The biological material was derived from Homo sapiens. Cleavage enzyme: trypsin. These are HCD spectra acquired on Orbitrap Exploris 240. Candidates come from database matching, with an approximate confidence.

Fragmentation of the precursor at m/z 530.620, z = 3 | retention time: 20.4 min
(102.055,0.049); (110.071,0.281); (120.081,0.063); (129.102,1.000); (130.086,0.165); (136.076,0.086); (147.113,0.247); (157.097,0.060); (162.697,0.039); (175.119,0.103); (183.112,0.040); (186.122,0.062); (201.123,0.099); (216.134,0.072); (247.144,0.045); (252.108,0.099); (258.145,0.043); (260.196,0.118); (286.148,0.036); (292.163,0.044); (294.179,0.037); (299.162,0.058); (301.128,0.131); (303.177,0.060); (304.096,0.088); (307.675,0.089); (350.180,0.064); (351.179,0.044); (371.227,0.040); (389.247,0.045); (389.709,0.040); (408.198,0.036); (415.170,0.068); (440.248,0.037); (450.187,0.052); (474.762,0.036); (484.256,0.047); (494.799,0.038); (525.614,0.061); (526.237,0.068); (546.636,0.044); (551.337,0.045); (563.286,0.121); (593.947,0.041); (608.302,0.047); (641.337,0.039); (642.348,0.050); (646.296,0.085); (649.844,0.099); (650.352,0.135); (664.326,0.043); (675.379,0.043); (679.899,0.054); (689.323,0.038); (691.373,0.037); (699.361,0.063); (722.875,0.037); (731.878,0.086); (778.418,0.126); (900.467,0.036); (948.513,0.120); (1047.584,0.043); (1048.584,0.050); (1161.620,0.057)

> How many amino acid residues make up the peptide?
Residues: 13.

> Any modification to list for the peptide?
Affirmative: propionamide on C10.

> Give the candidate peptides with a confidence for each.
KYHNVGLSKC(pam)EIK
Match probability: 90%

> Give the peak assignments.
y1 147.11
y2 260.20
y3 389.25
y4 563.29
y5 691.37
y6 778.42
y6++ 389.71
y8 948.51
y8++ 474.76
y9 1047.58
y10 1161.62
y11++ 649.84
b2 292.16
b5 642.35
b6 699.36
b6++ 350.18
y1-H2O 129.10
y1-NH3 130.09
y3-H2O 371.23
y11-NH3++ 641.34
y12-NH3++ 722.88
b4-NH3 526.24
internal GLS 258.15
internal HNV 351.18
internal HNVG 408.20
internal YHN 415.17
immonium E 102.06
immonium H 110.07
immonium Y 136.08
y9 isotope 1048.58

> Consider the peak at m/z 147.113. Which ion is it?
The peak at m/z 147.113 is the ion y1, which here means the last residue (K), charge 1+.

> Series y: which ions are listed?
y1, y2, y3, y4, y5, y6, y8, y9, y10 and y11.

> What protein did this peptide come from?
Heterogeneous nuclear ribonucleoprotein D0 (HNRNPD, Q14103), residues 243 to 255.